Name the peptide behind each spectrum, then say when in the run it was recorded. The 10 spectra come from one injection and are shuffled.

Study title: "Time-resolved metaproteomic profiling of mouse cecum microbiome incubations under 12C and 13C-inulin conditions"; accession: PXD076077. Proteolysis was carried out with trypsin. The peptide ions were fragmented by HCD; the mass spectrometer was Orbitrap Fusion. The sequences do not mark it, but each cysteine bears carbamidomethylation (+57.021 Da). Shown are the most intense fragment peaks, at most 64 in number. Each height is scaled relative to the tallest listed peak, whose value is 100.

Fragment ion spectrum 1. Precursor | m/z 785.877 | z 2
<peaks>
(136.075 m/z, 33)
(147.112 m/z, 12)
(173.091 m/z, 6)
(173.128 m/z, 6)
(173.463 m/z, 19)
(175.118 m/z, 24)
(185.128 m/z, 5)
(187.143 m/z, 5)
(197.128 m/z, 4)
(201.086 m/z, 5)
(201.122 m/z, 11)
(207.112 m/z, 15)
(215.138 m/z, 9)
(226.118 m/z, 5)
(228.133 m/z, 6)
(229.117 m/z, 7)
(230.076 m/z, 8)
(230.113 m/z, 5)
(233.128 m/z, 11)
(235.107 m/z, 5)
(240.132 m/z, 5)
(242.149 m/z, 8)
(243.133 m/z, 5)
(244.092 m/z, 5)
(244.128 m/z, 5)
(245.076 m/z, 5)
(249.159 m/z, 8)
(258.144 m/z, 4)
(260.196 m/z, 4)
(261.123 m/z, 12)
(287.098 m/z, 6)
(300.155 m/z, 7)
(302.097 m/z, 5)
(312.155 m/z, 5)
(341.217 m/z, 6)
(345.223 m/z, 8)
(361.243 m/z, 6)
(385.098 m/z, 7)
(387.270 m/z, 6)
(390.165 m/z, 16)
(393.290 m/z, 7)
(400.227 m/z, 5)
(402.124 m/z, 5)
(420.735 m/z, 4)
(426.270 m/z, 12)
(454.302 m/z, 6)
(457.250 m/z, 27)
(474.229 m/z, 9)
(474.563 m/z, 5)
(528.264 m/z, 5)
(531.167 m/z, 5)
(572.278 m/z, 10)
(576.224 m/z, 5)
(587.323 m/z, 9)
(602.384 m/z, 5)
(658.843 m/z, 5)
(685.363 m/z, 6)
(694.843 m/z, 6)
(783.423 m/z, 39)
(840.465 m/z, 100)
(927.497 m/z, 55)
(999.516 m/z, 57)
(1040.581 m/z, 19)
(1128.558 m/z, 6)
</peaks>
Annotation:
y1 +R	175.118
y3 +AV	345.223
y5 +NQ	587.323
y8 +PGV	840.465
y8^2	420.735
y9 +S	927.497
y10 +L	1040.581
b2 +DN	230.076
b3 +G	287.098
b4 +D	402.124
b5 +E	531.167
b4-NH3	385.098
int. GDE	302.097
Best candidate: DNGDELSPGVNQAVR
Estimated probability: 0.99
Retention time: 26.9 min

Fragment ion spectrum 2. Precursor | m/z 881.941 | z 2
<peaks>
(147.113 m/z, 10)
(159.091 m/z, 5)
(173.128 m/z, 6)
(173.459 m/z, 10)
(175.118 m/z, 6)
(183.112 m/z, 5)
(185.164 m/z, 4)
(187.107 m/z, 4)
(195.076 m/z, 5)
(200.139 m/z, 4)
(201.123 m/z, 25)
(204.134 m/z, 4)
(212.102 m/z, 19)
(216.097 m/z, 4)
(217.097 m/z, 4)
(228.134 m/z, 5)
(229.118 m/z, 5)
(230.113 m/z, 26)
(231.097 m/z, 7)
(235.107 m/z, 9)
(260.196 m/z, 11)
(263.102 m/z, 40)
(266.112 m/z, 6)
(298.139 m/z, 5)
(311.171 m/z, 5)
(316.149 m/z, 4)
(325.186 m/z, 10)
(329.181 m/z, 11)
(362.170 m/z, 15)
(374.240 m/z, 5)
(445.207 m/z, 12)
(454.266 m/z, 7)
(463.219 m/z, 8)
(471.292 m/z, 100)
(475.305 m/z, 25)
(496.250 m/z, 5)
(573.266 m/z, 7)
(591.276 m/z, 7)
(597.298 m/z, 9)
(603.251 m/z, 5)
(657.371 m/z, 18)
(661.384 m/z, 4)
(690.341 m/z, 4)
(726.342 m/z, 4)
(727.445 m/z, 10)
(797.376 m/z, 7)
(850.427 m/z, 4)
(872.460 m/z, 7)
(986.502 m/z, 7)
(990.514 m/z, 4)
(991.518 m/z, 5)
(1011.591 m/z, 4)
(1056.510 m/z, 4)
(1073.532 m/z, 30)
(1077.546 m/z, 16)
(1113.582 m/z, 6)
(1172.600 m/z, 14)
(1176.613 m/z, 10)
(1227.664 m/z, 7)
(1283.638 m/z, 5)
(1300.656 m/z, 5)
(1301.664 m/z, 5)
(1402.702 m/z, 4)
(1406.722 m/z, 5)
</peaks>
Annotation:
y1 +K	147.113
y2 +I	260.196
y3 +N	374.240
y4 +P	471.292
y5 +W	657.371
y7 +SQ	872.460
y8 +N	986.502
y9 +S	1073.532
y10 +V	1172.600
y11 +Q	1300.656
b2 +FD	263.102
b3 +V	362.170
b4 +T	463.219
b5 +Q	591.276
b6 +V	690.341
y4-NH3	454.266
y9-NH3	1056.510
y11-NH3	1283.638
b4-H2O	445.207
b5-H2O	573.266
a2	235.107
int. VT-CO	173.128
int. VT-H2O	183.112
int. VS	187.107
int. QV-CO	200.139
int. VT	201.123
int. PN	212.102
int. SQ	216.097
int. QV	228.134
int. TQ	230.113
int. DVT-H2O	298.139
int. VTQ-H2O	311.171
int. DVT	316.149
int. PNI	325.186
int. VTQ	329.181
immonium W	159.091
y11 M+1	1301.664
Best candidate: FDVTQVSNSQWPNIK
Estimated probability: 0.99
Retention time: 56.8 min

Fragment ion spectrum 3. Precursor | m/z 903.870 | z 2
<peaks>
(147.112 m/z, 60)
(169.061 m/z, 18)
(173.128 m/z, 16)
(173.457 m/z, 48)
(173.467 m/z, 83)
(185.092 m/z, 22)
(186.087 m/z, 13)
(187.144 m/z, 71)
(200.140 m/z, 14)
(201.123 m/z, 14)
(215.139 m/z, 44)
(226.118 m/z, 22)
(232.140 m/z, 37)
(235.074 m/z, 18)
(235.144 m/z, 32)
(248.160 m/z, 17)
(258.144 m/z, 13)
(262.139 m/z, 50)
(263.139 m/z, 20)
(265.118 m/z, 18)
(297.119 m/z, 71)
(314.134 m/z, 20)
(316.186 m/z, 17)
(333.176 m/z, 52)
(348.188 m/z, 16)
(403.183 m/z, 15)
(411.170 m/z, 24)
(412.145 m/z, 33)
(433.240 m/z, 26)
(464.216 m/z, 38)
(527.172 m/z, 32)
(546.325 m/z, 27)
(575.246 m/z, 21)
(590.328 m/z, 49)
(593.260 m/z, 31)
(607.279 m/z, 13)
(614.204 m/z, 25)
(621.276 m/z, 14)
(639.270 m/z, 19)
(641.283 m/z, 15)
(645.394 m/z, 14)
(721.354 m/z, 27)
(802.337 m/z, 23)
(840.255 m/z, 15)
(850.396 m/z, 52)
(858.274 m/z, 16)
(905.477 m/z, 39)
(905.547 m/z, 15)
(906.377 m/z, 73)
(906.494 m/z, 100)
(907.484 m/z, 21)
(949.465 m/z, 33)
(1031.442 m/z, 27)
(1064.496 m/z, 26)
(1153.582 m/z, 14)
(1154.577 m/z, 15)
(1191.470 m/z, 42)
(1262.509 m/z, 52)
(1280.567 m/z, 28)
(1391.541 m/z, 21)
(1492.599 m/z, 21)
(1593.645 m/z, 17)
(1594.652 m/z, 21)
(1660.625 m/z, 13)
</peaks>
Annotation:
y1 +K	147.112
y2 +D	262.139
y3 +A	333.176
y4 +M	464.216
y5 +E	593.260
y6 +K	721.354
y7 +E	850.396
y8 +V	949.465
y9 +D	1064.496
y11 +SE	1280.567
b2 +[-17.0265]-QG	169.061
b3 +Q	297.119
b4 +D	412.145
b5 +D	527.172
b6 +S	614.204
b8 +ED	858.274
b15	1660.625
y5-H2O	575.246
y13-H2O	1492.599
b8-H2O	840.255
Best candidate: [-17.0265]-QGQDDSEDVEKEMADK
Estimated probability: 0.99
Retention time: 30.4 min

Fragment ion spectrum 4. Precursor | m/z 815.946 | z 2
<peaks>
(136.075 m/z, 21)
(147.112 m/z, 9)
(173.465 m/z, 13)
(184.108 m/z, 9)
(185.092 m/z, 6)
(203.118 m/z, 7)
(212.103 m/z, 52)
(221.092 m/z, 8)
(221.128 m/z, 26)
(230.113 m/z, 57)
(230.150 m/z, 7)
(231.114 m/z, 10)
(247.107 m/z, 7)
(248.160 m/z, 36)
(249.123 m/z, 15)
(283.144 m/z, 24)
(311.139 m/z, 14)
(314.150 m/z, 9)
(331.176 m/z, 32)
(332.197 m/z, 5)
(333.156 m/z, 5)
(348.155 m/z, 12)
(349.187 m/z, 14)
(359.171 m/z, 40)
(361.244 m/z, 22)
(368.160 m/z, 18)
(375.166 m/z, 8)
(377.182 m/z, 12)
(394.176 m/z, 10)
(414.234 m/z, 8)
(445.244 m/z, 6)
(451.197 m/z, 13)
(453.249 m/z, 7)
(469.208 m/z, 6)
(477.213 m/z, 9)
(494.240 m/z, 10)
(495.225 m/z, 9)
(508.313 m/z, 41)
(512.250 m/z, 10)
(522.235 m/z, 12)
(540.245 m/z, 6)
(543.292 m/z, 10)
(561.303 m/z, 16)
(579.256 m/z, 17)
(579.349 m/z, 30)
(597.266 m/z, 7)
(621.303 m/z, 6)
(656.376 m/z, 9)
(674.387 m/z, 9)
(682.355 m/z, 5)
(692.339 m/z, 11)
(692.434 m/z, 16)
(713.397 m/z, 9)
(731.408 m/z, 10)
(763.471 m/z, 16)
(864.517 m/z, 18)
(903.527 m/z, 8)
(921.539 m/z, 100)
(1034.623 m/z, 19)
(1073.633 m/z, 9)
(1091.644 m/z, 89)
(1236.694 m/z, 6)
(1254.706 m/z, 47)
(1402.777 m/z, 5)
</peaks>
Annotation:
y1 +K	147.112
y2 +T	248.160
y3 +I	361.244
y4 +F	508.313
y5 +A	579.349
y6 +L	692.434
y7 +A	763.471
y8 +T	864.517
y9 +G	921.539
y10 +I	1034.623
y11 +G	1091.644
y12 +Y	1254.706
b3 +GAT	230.113
b4 +F	377.182
b5 +Y	540.245
b6 +G	597.266
y2-H2O	230.150
y9-H2O	903.527
y11-H2O	1073.633
y12-H2O	1236.694
b3-H2O	212.103
b4-H2O	359.171
b5-H2O	522.235
b6-H2O	579.256
b7-H2O	692.339
a4	349.187
a5	512.250
int. YG	221.092
int. TF-CO	221.128
int. TF-H2O	231.114
int. TF	249.123
int. FY-CO	283.144
int. FY	311.139
int. LAF	332.197
int. FYG	368.160
int. TFYG	469.208
immonium Y	136.075
Best candidate: GATFYGIGTALAFITK
Estimated probability: 0.99
Retention time: 78.0 min

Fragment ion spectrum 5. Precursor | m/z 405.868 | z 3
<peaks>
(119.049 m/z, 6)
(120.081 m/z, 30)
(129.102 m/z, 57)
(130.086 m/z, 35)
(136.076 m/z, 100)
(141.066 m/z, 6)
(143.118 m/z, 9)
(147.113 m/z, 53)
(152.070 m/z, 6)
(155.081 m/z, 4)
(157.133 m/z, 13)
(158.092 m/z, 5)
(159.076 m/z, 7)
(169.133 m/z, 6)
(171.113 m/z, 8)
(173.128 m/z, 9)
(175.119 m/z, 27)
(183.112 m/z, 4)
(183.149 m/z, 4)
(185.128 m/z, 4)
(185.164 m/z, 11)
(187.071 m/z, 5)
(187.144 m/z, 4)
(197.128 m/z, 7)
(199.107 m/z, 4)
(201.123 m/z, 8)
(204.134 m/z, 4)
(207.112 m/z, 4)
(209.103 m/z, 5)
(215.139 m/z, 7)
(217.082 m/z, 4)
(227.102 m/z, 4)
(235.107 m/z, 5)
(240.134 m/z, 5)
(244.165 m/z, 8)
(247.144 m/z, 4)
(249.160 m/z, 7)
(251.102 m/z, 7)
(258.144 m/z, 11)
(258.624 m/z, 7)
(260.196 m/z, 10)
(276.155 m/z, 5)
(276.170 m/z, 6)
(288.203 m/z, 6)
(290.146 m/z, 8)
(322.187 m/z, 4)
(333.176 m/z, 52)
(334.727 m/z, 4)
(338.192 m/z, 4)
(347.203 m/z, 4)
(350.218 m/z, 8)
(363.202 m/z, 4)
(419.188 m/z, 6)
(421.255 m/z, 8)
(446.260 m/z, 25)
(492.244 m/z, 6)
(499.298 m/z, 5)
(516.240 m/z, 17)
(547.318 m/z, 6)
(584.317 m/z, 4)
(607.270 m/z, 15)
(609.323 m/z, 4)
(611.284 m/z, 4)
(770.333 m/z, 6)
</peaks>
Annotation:
y1 +K	147.113
y2 +E	276.155
y3 +G	333.176
y4 +L	446.260
y5 +Y	609.323
b2 +KF	276.170
b3 +S	363.202
b4 +E	492.244
b5 +D	607.270
b6 +Y	770.333
y1-H2O	129.102
y1-NH3	130.086
y2-H2O	258.144
int. LG-CO	143.118
int. GE-CO	159.076
int. LG	171.113
int. GE	187.071
int. FS-CO	207.112
int. SE	217.082
int. FS	235.107
immonium F	120.081
immonium Y	136.076
Best candidate: KFSEDYLGEK
Estimated probability: 0.99
Retention time: 19.1 min

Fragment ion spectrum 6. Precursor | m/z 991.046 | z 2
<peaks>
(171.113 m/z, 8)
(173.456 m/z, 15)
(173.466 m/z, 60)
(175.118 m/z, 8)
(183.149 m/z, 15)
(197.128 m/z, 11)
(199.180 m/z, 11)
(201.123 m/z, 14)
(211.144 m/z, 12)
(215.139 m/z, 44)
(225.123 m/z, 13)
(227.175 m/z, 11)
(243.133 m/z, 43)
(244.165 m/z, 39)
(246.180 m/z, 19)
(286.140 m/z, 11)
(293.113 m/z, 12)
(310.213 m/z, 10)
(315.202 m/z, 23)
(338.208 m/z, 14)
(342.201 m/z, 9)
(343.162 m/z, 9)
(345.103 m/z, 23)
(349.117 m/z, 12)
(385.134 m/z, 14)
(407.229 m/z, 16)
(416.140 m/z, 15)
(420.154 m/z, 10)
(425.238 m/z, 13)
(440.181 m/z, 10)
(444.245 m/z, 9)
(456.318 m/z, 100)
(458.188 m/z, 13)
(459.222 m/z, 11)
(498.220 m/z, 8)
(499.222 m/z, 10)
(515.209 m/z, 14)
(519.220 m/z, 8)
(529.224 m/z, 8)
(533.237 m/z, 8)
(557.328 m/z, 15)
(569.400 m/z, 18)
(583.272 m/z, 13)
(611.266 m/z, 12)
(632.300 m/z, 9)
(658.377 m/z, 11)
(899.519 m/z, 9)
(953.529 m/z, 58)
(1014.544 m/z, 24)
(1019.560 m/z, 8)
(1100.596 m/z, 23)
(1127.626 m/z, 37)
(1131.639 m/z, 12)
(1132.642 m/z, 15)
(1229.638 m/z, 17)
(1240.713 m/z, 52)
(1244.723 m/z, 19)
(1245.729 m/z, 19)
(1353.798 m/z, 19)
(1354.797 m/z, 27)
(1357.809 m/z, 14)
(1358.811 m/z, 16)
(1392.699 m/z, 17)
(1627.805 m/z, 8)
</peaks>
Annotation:
y2 +PK	244.165
y3 +A	315.202
y4 +E	444.245
y5 +L	557.328
y6 +T	658.377
y8 +QL	899.519
y9 +D	1014.544
y10 +L	1127.626
y11 +I	1240.713
y12 +I	1353.798
b2 +VA	171.113
b3 +D	286.140
b5 +ND	515.209
b6-NH3	611.266
int. DLI	342.201
int. NDL	343.162
int. DND	345.103
int. ADND	416.140
int. DNDL	458.188
y12 M+1	1354.797
Best candidate: VADNDLIILDQLTLEAPK
Estimated probability: 0.99
Retention time: 76.7 min

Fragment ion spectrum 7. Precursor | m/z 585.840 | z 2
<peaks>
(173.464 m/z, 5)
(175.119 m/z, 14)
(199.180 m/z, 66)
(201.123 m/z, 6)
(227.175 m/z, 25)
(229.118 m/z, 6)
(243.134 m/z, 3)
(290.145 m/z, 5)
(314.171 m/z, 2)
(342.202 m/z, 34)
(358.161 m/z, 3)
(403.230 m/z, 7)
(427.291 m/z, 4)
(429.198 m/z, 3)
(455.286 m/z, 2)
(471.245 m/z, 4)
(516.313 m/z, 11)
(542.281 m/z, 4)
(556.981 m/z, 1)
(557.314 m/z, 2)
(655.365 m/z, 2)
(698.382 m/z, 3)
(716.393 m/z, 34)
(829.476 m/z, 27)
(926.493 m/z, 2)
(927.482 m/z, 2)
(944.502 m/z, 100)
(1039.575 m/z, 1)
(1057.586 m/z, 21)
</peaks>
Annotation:
y1 +R	175.119
y2 +D	290.145
y3 +L	403.230
y4 +L	516.313
y6 +EA	716.393
y7 +L	829.476
y8 +D	944.502
y9 +L	1057.586
b2 +IL	227.175
b3 +D	342.202
b4 +L	455.286
b6 +EA	655.365
y6-H2O	698.382
y8-H2O	926.493
y8-NH3	927.482
y9-H2O	1039.575
a2	199.180
a4	427.291
int. LD-CO	201.123
int. LD	229.118
int. LE	243.134
int. LEA	314.171
int. DLE	358.161
int. DLEA	429.198
int. LDLE	471.245
Best candidate: ILDLEALLDR
Estimated probability: 0.99
Retention time: 75.2 min

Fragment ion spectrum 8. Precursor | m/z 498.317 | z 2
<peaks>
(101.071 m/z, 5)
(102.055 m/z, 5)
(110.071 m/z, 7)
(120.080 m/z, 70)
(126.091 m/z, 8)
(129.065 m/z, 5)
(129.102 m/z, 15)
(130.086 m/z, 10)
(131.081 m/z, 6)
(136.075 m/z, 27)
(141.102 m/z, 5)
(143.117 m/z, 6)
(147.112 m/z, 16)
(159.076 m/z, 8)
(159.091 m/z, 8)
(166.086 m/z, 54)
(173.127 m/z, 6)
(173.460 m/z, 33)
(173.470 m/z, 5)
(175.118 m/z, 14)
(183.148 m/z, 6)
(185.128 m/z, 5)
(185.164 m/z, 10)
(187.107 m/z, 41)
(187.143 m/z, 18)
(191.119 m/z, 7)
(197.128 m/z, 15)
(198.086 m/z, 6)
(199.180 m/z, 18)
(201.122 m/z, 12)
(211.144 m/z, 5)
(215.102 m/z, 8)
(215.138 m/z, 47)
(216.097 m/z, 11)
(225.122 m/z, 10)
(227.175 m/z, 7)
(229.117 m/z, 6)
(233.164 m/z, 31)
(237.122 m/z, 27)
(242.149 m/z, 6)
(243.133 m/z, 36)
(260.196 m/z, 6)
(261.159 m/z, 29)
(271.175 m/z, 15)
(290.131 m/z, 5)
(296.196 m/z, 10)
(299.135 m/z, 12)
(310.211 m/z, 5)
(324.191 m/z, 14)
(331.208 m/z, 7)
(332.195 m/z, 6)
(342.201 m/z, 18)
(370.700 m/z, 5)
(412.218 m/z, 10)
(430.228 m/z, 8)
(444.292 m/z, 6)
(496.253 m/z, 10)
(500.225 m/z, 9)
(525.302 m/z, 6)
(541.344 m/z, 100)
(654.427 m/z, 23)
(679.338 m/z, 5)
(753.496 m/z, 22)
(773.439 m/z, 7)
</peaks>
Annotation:
y1 +R	175.118
y3 +VG	331.208
y4 +L	444.292
y5 +P	541.344
y5^2	271.175
y6 +L	654.427
y7 +V	753.496
b2 +EL	243.133
b3 +V	342.201
b2-H2O	225.122
b3-H2O	324.191
a1	102.055
a2	215.138
int. VLP	310.211
Best candidate: ELVLPLVGR
Estimated probability: 0.99
Retention time: 55.9 min

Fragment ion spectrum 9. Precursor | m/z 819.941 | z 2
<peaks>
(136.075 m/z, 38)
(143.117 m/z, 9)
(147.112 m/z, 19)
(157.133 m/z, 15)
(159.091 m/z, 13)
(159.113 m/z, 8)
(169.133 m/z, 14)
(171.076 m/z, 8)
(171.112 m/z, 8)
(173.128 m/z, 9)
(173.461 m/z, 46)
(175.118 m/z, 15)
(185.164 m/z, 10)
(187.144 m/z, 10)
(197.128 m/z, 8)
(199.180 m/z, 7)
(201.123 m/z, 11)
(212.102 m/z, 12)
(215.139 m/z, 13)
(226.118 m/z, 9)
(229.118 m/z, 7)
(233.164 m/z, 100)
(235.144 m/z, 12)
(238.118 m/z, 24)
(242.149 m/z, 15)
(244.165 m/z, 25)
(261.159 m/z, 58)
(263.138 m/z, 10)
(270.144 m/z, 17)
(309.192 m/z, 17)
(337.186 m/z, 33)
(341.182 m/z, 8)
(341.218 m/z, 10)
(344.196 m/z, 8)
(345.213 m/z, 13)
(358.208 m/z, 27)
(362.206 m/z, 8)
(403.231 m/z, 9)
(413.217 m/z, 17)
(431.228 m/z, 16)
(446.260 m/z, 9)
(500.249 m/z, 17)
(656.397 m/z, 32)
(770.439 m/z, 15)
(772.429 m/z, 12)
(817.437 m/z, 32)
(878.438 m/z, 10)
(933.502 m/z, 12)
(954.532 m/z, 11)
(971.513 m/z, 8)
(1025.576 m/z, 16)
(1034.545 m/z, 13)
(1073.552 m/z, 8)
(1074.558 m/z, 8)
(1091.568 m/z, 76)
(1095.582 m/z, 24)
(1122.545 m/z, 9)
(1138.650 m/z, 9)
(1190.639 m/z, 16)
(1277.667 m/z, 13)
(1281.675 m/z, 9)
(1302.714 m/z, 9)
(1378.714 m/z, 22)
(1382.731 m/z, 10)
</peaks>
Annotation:
y1 +K	147.112
y2 +P	244.165
y3 +T	345.213
y4 +T	446.260
y6 +PL	656.397
y7 +N	770.439
y8 +Y	933.502
y9 +T	1034.545
y10 +G	1091.568
y11 +V	1190.639
y12 +S	1277.667
y13 +T	1378.714
b2 +FI	261.159
b3 +T	362.206
y10-H2O	1073.552
b3-H2O	344.196
b4-H2O	431.228
a2	233.164
int. IT-CO	187.144
int. IT-H2O	197.128
int. NP	212.102
int. IT	215.139
immonium Y	136.075
y10-H2O M+1	1074.558
Best candidate: FITSVGTYNPLTTPK
Estimated probability: 0.99
Retention time: 53.1 min

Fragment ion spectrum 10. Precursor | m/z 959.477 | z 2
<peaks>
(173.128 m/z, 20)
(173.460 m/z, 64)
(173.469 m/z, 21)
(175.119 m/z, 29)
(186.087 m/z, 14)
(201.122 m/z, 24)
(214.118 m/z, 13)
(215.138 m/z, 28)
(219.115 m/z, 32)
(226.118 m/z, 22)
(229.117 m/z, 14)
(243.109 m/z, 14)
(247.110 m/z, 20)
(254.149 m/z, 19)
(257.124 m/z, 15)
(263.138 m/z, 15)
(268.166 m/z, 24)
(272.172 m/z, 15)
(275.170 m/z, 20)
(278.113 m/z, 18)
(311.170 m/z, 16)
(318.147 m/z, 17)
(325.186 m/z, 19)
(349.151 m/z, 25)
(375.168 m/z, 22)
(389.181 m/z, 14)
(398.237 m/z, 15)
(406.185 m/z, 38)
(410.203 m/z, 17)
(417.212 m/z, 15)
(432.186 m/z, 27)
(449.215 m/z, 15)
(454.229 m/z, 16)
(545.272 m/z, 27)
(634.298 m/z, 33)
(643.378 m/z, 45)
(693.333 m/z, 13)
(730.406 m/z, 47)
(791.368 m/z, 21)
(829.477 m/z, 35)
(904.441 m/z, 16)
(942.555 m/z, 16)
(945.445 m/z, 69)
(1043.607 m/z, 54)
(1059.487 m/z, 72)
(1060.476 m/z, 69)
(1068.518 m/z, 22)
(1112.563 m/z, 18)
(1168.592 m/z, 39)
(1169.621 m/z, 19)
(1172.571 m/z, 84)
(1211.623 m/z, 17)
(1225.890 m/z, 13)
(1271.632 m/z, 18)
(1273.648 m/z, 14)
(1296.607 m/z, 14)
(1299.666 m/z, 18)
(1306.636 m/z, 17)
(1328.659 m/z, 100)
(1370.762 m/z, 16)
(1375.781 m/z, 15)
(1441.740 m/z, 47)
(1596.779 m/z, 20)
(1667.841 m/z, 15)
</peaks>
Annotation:
y1 +R	175.119
y3 +AC	406.185
y5 +LD	634.298
y8 +PVD	945.445
y9 +N	1059.487
y10 +I	1172.571
y11 +V	1271.632
y12 +G	1328.659
y13 +L	1441.740
b3 +YGQ	349.151
b12	1169.621
int. GQG	243.109
int. QGA	257.124
int. NPV	311.170
int. INP	325.186
Best candidate: YGQGALGVINPVDLDACR
Estimated probability: 0.99
Retention time: 61.1 min